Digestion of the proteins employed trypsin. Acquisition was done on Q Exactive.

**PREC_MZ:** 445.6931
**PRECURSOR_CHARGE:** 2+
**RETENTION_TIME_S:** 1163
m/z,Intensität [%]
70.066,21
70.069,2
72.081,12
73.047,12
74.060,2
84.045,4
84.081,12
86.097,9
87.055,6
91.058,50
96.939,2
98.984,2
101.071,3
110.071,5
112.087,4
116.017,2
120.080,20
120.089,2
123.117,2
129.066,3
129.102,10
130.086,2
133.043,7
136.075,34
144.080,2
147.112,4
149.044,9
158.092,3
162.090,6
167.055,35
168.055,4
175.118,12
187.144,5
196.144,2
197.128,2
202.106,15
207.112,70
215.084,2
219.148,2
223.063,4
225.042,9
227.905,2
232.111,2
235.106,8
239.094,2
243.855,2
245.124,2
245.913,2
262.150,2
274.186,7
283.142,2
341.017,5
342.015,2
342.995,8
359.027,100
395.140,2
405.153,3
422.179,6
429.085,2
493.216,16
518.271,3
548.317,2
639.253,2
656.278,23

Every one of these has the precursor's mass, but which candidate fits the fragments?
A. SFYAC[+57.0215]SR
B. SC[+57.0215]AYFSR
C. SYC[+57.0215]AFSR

The peptide is SFYAC[+57.0215]SR (A). In terms of matched b and y ions, the counts are 6 for A, 2 for B and 2 for C.

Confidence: near certain
Assigned peaks:
* 112.087 = immonium R-NH3
* 120.080 = immonium F
* 133.043 = immonium C(cam)
* 136.075 = immonium Y
* 158.092 = y1-NH3
* 175.118 = y1
* 207.112 = a2
* 235.106 = b2
* 245.124 = y2-NH3
* 262.150 = y2
* 405.153 = y3-NH3
* 422.179 = y3
* 493.216 = y4
* 639.253 = y5-NH3
* 656.278 = y5